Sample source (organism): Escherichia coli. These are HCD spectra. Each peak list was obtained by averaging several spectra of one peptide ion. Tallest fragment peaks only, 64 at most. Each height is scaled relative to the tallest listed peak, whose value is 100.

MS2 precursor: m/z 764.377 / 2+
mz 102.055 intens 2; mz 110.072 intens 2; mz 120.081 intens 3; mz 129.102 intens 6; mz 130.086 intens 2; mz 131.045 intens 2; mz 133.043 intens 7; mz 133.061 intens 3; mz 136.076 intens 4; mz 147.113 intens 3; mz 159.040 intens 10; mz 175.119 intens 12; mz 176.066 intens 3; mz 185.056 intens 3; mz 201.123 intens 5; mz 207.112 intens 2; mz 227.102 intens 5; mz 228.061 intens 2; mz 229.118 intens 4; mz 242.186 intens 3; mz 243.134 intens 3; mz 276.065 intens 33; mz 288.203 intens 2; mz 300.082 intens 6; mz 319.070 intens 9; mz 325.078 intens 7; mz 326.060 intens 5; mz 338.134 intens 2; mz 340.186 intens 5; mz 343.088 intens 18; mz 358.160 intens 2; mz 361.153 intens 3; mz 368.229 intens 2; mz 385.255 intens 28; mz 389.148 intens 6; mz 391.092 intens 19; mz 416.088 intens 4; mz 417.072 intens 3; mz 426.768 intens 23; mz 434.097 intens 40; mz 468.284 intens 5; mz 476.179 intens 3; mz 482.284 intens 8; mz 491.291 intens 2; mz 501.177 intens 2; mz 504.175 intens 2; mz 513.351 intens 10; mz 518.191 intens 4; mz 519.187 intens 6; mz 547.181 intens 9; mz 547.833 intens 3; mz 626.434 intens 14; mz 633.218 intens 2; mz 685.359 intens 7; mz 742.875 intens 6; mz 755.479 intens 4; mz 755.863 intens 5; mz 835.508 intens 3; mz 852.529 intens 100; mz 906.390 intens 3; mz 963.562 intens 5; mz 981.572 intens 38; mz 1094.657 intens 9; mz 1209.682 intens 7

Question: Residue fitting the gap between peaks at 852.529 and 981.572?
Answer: With a residue mass of 129.043, glutamate (E) matches the gap of 129.043.

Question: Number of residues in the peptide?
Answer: It contains 12 residues.

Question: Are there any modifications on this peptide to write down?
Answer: Yes, specifically carbamylation on the N-terminus and carbamidomethylation on C2.

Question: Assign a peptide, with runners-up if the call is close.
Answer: [+43.0058]-DC[+57.0215]DIEPELKPIR
Probability correct: 99%

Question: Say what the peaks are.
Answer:
852.529 → y7
434.097 → b3
981.572 → y8
276.065 → internal C[+57.0215]D
385.255 → y3
426.768 → y7²⁺
626.434 → y5
175.119 → y1
513.351 → y4
159.040 → b1
547.181 → b4
319.070 → b2
1094.657 → y9
482.284 → y8-H2O²⁺
133.043 → imm C(cam)
1209.682 → y10
685.359 → y11²⁺
389.148 → internal C[+57.0215]DI
519.187 → a4
201.123 → internal DI-CO
755.863 → precursor-NH3²⁺
340.186 → internal IEP
227.102 → internal EP
963.562 → y8-H2O
468.284 → internal PELK
755.479 → y6
416.088 → b3-H2O
518.191 → internal C[+57.0215]DIE
229.118 → internal DI
835.508 → y7-NH3
243.134 → internal IE
547.833 → y9²⁺
242.186 → internal LK
131.045 → a1
491.291 → y8²⁺
368.229 → y3-NH3
102.055 → imm E
288.203 → y2
358.160 → internal DIE

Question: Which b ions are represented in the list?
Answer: b1, b2, b3 and b4.